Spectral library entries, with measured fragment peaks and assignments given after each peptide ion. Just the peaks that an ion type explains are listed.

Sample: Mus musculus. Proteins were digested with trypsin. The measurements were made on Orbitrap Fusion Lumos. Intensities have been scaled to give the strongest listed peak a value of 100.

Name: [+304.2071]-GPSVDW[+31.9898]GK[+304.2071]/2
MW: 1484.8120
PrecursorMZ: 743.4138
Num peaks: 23
185.092 10 internal-PS
305.214 79 whole tag
334.240 9 a1
362.236 100 b1
451.320 38 y1
508.342 51 y2
518.326 16 a3
546.321 37 b3
562.803 11 y7^2
617.395 38 a4
627.379 10 b4-H2O
645.390 37 b4
709.385 44 y3-NH3
726.411 81 y3
734.411 17 prec-H2O^2
760.417 96 b5
841.437 65 y4
940.505 24 y5
950.489 12 a6
978.485 31 b6
1027.536 20 y6
1035.513 13 b7
1124.591 62 y7
Probability: 0.90